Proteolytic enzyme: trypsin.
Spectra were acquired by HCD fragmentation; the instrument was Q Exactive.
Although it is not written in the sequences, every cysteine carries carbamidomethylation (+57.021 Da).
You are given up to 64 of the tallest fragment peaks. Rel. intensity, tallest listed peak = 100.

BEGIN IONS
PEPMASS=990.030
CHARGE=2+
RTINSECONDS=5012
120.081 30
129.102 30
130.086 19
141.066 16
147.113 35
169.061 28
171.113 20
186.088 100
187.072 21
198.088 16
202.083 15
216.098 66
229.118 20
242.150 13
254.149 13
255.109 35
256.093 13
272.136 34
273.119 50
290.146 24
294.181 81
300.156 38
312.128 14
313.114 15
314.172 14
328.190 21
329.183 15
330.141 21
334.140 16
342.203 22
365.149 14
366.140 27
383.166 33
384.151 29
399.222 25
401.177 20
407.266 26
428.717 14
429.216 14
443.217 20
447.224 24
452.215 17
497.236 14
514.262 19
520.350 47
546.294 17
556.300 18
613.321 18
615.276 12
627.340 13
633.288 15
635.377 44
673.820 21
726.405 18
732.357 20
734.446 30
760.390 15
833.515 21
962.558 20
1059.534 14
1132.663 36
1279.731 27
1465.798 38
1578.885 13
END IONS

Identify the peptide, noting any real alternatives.
ANSQLGEFGLEVVDLIFK (high)

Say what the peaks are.
186.09 = b2+, 294.18 = y2+, 216.10 = int SQ, 273.12 = b3+, 520.35 = y4+, 635.38 = y5+, 1465.80 = y13+, 300.16 = int LGE, 1132.66 = y10+, 147.11 = y1+, 255.11 = b3-H2O+, 383.17 = b4-H2O+, 129.10 = y1-H2O+, 120.08 = Imm-F, 734.45 = y6+, 384.15 = b4-NH3+, 169.06 = b2-NH3+, 1279.73 = y11+, 407.27 = y3+, 399.22 = int GLEV, 447.22 = int LGEF, 342.20 = int LEV, 328.19 = int EVV, 833.52 = y7+, 330.14 = int NSQ, 187.07 = int GE, 443.22 = int EVVD, 229.12 = int EV, 401.18 = b4+, 962.56 = y8+, 171.11 = int LG, 130.09 = y1-NH3+, 514.26 = b5+, 198.09 = int SQ-H2O, 334.14 = int GEF, 329.18 = int SQL, 202.08 = int NS, 314.17 = int VVD, 497.24 = b5-NH3+, 312.13 = int NSQ-H2O, 256.09 = b3-NH3+, 242.15 = int QL, 1578.89 = y14+

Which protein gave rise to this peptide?
Protein HflC (TDE_1333, Q73N23), residues 221 to 238.